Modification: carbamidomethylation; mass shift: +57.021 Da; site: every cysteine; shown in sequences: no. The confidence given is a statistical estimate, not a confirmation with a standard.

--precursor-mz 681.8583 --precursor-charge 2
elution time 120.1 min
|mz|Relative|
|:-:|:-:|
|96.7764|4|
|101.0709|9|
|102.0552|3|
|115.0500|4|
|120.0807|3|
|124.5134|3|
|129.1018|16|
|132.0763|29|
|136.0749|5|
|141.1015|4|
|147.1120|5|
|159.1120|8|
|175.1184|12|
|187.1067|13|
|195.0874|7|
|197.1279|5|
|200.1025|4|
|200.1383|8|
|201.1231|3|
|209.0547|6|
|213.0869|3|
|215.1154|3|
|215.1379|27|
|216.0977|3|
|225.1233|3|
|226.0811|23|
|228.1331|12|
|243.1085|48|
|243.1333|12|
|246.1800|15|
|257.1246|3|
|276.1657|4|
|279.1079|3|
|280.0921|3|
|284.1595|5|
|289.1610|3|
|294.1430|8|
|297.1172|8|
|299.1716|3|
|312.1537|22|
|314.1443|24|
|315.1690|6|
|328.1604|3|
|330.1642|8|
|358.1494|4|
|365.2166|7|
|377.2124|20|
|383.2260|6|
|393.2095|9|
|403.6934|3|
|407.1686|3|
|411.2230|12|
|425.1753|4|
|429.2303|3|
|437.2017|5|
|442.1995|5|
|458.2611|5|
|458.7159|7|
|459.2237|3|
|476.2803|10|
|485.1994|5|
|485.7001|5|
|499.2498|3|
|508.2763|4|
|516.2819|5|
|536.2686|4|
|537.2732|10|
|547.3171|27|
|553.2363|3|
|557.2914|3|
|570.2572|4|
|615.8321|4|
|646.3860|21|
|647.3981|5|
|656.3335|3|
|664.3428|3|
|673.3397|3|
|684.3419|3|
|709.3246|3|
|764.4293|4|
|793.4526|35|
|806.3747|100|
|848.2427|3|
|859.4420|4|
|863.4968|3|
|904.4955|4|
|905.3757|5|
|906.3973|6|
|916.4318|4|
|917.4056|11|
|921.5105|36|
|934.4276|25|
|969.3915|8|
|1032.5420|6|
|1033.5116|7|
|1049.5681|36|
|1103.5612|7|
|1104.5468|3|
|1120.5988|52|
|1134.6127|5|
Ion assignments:
175.1184 → y1
276.1657 → y2
377.2124 → y3
476.2803 → y4
547.3171 → y5
646.3860 → y6
793.4526 → y7
921.5105 → y8
1049.5681 → y9
1120.5988 → y10
243.1085 → b2
314.1443 → b3
442.1995 → b4
570.2572 → b5
1032.5420 → y9-NH3
516.2819 → y9-H2O^2
615.8321 → y11-H2O^2
226.0811 → b2-NH3
297.1172 → b3-NH3
425.1753 → b4-NH3
553.2363 → b5-NH3
215.1154 → a2
673.3397 → p-NH3^2
200.1025 → QA internal
201.1231 → VT internal
257.1246 → QQ internal
328.1604 → QAQ internal
101.0709 → Q immonium
120.0807 → F immonium
Match: NQAQQFVAVTTR [0.99]
Modified residues: none | Molecular formula: C58H95N19O19 | Calculated monoisotopic mass: 1361.7052 Da | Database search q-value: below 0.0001 | Measured neutral mass: 1361.702 Da
Likely co-fragmented peptide: EISVQPGDTFNR, 2+, precursor 681.83. Ions: b2 243.1333, y2 289.1610, b3 330.1642, b4 429.2303, y4 537.2732, b5 557.2914, y6 709.3246, y7 806.3747, y8 934.4276

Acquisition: The sample: organism: Synechococcus; treatment: cyanophage infection. Proteins were cut into peptides with trypsin. Recorded with HCD fragmentation (instrument: Q Exactive).